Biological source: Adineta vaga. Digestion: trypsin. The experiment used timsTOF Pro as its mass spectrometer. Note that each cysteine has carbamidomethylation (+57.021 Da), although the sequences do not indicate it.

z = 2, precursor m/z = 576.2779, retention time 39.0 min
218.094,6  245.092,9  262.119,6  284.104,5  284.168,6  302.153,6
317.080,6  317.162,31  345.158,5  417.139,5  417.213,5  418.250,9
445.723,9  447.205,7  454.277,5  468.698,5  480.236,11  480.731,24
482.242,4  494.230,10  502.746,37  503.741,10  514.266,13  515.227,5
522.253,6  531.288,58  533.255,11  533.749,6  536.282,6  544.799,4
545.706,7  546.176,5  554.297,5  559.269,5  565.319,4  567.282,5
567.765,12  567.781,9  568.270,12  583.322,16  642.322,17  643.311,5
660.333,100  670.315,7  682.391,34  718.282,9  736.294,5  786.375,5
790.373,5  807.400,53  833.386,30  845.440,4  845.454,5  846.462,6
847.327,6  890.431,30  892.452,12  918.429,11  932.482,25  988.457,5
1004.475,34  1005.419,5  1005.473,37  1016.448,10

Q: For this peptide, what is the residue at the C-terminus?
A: R, that is, arginine.

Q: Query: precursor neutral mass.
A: First m/z − 1.00728, then × 2: 1150.541 Da.

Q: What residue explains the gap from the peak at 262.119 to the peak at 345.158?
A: A difference of 83.039 is observed; it matches threonine (T) with dehydration, residue mass 83.037.

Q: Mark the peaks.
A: 531.29 -> y4, 660.33 -> y5 +E, 807.40 -> y6 +F, 890.43 -> y7 +T[-18.0106], 445.72 -> y7(2+), 1004.48 -> y8 +N, 502.75 -> y8(2+), 262.12 -> b2 +FN, 345.16 -> b3 +T[-18.0106], 514.27 -> y4-NH3, 642.32 -> y5-H2O, 643.31 -> y5-NH3, 790.37 -> y6-NH3, 494.23 -> y8-NH3(2+), 245.09 -> b2-NH3, 718.28 -> b6-NH3, 847.33 -> b7-NH3, 317.16 -> a3, 567.28 -> precursor-H2O(2+), 567.77 -> precursor-NH3(2+), 568.27 -> precursor-NH3(2+) M+1, 1005.47 -> y8 M+1

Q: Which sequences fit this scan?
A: FNT[-18.0106]FENEIR (high)

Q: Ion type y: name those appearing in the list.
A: y4, y5, y6, y7 and y8.

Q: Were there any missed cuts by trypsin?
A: No, none.

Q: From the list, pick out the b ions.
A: b2 and b3.